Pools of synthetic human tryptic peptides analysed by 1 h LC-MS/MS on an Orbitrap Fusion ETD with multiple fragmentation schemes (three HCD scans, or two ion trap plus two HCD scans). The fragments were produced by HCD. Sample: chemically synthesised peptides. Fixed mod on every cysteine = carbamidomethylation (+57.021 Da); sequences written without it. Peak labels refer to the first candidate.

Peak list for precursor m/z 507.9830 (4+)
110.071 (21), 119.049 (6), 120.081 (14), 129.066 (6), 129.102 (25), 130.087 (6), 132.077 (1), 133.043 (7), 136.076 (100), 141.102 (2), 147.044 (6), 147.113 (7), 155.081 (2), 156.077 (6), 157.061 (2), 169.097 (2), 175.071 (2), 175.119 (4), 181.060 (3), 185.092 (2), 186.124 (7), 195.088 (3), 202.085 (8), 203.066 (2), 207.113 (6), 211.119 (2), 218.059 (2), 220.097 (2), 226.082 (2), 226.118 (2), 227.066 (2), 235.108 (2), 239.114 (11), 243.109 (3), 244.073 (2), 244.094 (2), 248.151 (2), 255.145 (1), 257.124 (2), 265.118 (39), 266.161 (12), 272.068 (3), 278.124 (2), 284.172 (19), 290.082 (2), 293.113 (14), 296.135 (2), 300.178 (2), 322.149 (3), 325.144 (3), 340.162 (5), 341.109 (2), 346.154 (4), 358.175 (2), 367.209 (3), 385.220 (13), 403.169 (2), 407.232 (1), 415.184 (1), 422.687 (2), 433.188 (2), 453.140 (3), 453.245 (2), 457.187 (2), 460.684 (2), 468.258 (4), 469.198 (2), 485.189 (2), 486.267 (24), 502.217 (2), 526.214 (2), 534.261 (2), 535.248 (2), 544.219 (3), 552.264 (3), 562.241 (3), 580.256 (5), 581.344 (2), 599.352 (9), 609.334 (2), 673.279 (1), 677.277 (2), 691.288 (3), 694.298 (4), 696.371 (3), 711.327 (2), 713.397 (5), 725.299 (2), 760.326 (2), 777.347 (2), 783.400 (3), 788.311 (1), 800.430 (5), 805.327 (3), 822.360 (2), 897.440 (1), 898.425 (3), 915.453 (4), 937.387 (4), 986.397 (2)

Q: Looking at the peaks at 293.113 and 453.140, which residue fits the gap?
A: The separation is 160.027, consistent with cysteine (C) with carbamidomethylation at residue mass 160.031.

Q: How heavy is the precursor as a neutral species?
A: (m/z − 1.00728) × 4 = 2027.903 Da.

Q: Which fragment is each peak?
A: {"147.11": "y1", "284.17": "y2", "385.22": "y3", "486.27": "y4", "599.35": "y5", "300.18": "y5^2", "713.40": "y6", "800.43": "y7", "915.45": "y8", "293.11": "b2", "453.14": "b3", "725.30": "b6", "986.40": "b8", "129.10": "y1-H2O", "130.09": "y1-NH3", "266.16": "y2-H2O", "367.21": "y3-H2O", "468.26": "y4-H2O", "581.34": "y5-H2O", "696.37": "y6-NH3", "783.40": "y7-NH3", "897.44": "y8-H2O", "898.43": "y8-NH3", "485.19": "b8-NH3^2", "265.12": "a2", "175.07": "int. DS-CO", "186.12": "int. GK", "203.07": "int. DS", "207.11": "int. SF-CO", "211.12": "int. TH-CO", "218.06": "int. CG", "235.11": "int. SF", "239.11": "int. TH", "243.11": "int. NQ", "244.09": "int. QD", "272.07": "int. EC-H2O", "290.08": "int. EC", "322.15": "int. TTH-H2O", "340.16": "int. TTH", "346.15": "int. CGK", "433.19": "int. CGKS", "453.25": "int. LTTH", "110.07": "imm(H)", "120.08": "imm(F)", "133.04": "imm(C(cam))", "136.08": "imm(Y)"}

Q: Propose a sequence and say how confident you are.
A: YECGKSFNQDSNLTTHK (99%)